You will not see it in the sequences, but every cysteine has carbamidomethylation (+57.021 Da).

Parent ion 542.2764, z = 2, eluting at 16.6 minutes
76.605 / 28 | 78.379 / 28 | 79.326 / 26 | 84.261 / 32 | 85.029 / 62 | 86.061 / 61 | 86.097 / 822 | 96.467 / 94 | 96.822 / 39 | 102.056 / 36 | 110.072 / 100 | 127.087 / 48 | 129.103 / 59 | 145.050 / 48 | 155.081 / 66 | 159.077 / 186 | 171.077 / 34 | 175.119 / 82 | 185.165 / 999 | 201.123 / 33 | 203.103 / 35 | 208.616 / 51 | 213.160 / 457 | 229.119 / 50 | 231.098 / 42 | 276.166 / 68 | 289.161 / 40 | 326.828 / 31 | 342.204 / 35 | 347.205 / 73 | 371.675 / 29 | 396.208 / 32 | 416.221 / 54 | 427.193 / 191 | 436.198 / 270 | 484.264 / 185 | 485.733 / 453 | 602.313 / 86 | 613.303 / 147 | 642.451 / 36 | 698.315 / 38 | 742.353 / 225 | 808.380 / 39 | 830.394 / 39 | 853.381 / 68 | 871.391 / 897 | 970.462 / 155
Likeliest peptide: IVEEEHATR, probability 99%
PTMs: none; Formula: C45H74N14O17; Precursor error: +2.4 ppm; Explained intensity: 81%; Cleavages seen: 8 of 8; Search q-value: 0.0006; Source protein: MICOS complex subunit MIC60 (WBGene00099907, A0A8R1YAP5); Location: 594-602; Observed mass: 1082.538 Da
Matched peaks:
| m/z | ion |
|---|---|
| 86.097 | L/I immonium |
| 102.056 | E immonium |
| 110.072 | H immonium |
| 175.119 | y1 |
| 185.165 | a2 |
| 201.123 | internal VE-CO |
| 213.160 | b2 |
| 229.119 | internal VE |
| 276.166 | y2 |
| 342.204 | b3 |
| 347.205 | y3 |
| 371.675 | y6^2+ |
| 427.193 | y7-H2O^2+ |
| 436.198 | y7^2+ |
| 484.264 | y4 |
| 485.733 | y8^2+ |
| 613.303 | y5 |
| 742.353 | y6 |
| 808.380 | b7 |
| 853.381 | y7-H2O |
| 871.391 | y7 |
| 970.462 | y8 |

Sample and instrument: Species in the dataset: Caenorhabditis briggsae and Pristionchus pacificus. Recorded for this sample: material: whole animals (gravid adults); genotype: wild type; treatment: IgG control (rabbit IgG); time: adult; extract: immunoprecipitation. The sample was digested using trypsin. MS instrument: Q Exactive Plus | fragmentation: HCD.